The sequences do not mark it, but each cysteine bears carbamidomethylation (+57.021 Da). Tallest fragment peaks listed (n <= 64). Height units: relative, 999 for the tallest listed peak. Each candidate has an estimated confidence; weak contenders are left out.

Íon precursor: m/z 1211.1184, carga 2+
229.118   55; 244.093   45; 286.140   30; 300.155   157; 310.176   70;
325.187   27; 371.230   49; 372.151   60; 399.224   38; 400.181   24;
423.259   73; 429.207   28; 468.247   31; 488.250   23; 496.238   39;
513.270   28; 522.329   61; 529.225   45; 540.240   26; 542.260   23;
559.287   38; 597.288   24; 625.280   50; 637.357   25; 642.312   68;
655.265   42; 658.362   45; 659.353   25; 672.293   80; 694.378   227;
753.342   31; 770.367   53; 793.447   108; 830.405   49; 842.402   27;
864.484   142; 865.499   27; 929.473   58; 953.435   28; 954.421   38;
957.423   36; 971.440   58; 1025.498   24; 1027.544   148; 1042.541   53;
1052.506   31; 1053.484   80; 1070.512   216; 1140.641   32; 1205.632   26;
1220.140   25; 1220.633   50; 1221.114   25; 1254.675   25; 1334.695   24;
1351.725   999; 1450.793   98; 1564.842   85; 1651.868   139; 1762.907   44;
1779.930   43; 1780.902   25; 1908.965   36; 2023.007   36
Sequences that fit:
* IDAVNEQSNVPNIYAVGDVLYK, near certain, 99%
Modifications: none; Calculated mass: 2420.2224 Da; Error: -0.0 ppm; Bonds covered: 19 of 21; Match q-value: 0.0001; Order not shown by the fragments: I1-D2, Y21-K22
Annotated peaks: 229.118 -> b2; 244.093 -> internal NE; 286.140 -> internal DAV; 300.155 -> b3; 310.176 -> y2; 325.187 -> internal PNI; 371.230 -> a4; 372.151 -> internal NEQ; 399.224 -> b4; 400.181 -> internal DAVN; 423.259 -> y3; 429.207 -> internal QSNV; 488.250 -> internal PNIY; 496.238 -> b5-NH3; 513.270 -> b5; 522.329 -> y4; 559.287 -> internal PNIYA; 625.280 -> b6-NH3; 637.357 -> y5; 642.312 -> b6; 694.378 -> y6; 753.342 -> b7-NH3; 770.367 -> b7; 793.447 -> y7; 864.484 -> y8; 953.435 -> b9-H2O; 954.421 -> b9-NH3; 971.440 -> b9; 1027.544 -> y9; 1052.506 -> b10-H2O; 1053.484 -> b10-NH3; 1070.512 -> b10; 1140.641 -> y10; 1254.675 -> y11; 1334.695 -> y12-NH3; 1351.725 -> y12; 1450.793 -> y13; 1564.842 -> y14; 1651.868 -> y15; 1762.907 -> y16-NH3; 1779.930 -> y16; 1908.965 -> y17; 2023.007 -> y18

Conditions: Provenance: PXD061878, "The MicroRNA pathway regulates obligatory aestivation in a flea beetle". The biological source of the sample is Psylliodes chrysocephalus. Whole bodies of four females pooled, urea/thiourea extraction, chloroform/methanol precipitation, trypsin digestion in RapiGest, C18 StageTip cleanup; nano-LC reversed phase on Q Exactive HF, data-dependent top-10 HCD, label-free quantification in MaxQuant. Experimental condition: material: whole body, adult females (pool of 4). The protein sample was treated with trypsin for digestion. Frag. method: HCD.